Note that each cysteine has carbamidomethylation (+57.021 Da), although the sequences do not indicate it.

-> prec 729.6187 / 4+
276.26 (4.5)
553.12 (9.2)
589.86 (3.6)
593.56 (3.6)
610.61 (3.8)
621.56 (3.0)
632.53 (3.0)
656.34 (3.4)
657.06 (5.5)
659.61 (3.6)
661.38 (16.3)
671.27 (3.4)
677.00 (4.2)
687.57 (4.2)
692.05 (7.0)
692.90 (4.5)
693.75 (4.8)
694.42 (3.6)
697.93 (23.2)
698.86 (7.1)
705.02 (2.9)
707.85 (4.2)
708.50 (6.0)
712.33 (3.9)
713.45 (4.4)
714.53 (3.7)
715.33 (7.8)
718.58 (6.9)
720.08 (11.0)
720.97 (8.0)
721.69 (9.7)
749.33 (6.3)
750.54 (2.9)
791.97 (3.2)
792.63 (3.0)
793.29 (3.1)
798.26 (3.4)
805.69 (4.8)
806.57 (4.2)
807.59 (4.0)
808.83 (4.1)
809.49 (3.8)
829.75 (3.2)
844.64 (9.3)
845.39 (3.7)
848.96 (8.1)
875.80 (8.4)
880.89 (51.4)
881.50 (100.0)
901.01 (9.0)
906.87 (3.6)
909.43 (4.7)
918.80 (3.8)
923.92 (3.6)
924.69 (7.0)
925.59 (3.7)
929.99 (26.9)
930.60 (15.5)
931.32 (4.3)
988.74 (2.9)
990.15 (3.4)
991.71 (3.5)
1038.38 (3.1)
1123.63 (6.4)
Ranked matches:
- KFPGIKHEYQANGPEDLNRTCIAEK	high
Modifications: only the fixed ones | Elemental formula: C127H199N37O40S | Calculated mass: 2914.4396 Da | Share of listed intensity explained: 21% | Protein match: Destrin (Dstn, Q9R0P5) | Protein positions: 127-151 | Organism: Mus musculus | Measured neutral mass: 2914.446 Da
Peak assignments: 553.12 [y9 2+], 844.64 [y15 2+], 990.15 [y17 2+], 929.99 [y24 3+], 848.96 [b15 2+], 880.89 [y23 3+ or b23 3+]

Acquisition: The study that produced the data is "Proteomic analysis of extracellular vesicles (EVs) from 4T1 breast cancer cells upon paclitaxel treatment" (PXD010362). Species of origin: Mus musculus. Recorded for this sample: strain: 4T1; material: extracellular vesicles; treatment: vehicle (cremophor); time: 72 h; medium: EV-depleted medium with 5% FBS. The measurements were made on LTQ Orbitrap Elite. Fragment tolerance: 0.5 m/z.